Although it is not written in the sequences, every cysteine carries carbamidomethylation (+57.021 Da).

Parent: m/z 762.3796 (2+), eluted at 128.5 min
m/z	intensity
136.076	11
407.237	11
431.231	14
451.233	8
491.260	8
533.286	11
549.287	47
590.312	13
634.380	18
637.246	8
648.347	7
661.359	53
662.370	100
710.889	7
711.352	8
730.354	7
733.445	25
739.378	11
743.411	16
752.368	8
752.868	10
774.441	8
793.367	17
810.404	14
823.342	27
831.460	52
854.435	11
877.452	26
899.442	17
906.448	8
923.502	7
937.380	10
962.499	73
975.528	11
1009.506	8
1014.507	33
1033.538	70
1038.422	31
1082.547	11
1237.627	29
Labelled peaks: y7 = 739.38, y8 = 810.40, y10 = 1009.51, y12 = 1237.63
Best candidate: AQSDLAQALNAVDAH 55%
Neutral mass: 1522.745 Da

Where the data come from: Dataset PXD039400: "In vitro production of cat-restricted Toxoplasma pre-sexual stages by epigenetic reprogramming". Species in the dataset: Homo sapiens and Toxoplasma gondii RH. Experimental condition: strain: RH AP2XII-1 mAID / AP2XI-2 mAID; material: infected human foreskin fibroblast cells; genotype: AP2XII-1 and AP2XI-2 conditional double knockdown (auxin-inducible degron); treatment: indole-3-acetic acid (AP2 depletion); time: 48 h; medium: DMEM with 10% fetal bovine serum. Cleaved with trypsin. Instrument for these spectra: Q Exactive HF.